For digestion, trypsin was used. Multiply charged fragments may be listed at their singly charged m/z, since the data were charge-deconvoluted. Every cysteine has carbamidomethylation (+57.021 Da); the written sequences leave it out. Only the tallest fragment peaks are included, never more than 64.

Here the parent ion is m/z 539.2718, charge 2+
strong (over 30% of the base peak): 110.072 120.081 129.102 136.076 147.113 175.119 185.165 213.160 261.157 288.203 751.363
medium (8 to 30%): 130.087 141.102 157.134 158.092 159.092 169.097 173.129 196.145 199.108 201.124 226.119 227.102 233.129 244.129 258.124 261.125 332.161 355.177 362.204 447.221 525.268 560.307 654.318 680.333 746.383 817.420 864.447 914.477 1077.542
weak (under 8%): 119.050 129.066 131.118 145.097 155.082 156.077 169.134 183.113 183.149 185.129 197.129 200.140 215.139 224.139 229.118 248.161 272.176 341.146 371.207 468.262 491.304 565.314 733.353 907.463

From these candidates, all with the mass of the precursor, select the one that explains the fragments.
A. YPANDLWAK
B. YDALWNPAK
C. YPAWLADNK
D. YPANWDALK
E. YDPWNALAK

Answer: C

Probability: 0.99
Fragment matches:
- 136.076: immonium Y
- 129.102: y(1)-18
- 261.157: y(2)
- 147.113: y(1)
- 817.420: y(7)
- 746.383: y(6)
- 447.221: y(4)
- 159.092: immonium W
- 130.087: y(1)-17
- 261.125: b(2)
- 233.129: a(2)
- 355.177: int. PAW
- 560.307: y(5)
- 914.477: y(8)
- 244.129: y(2)-17
- 1077.542: p
- 332.161: b(3)
- 371.207: int. AWL
- 468.262: int. PAWL